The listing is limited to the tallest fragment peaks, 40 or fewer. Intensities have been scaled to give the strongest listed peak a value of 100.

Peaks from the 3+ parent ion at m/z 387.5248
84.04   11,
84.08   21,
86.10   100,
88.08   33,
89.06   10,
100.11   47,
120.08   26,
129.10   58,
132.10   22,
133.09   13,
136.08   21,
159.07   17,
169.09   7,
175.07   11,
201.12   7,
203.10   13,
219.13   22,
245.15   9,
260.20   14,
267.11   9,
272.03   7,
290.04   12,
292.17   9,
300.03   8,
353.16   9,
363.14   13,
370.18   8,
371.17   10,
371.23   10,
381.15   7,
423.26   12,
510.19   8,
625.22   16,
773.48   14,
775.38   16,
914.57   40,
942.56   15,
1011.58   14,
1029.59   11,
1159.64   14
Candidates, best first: {"HENEDIYKL": "99%"}
Modified residues: none | Precursor mass error: +1.4 ppm | Share of listed intensity explained: 36% | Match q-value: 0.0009 | Measured neutral mass: 1159.553 Da | Residues the ladder does not order: H1-E2
Ion assignments:
132.10,y1
260.20,y2
423.26,y3
267.11,b2
381.15,b3
510.19,b4
625.22,b5
363.14,b3-H2O
353.16,a3
84.04,imm E-H2O
84.08,imm K-NH3
86.10,imm L/I
136.08,imm Y

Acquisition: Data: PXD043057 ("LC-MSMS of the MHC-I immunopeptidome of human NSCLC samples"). This sample is of Homo sapiens origin. Sample conditions: material: lung tumor tissue; clinical group: non-small cell lung carcinoma; extract: MHC class I immunoprecipitation (W6/32), eluted peptides. The experiment did not involve protease digestion of the sample. Instrument used: orbitrap.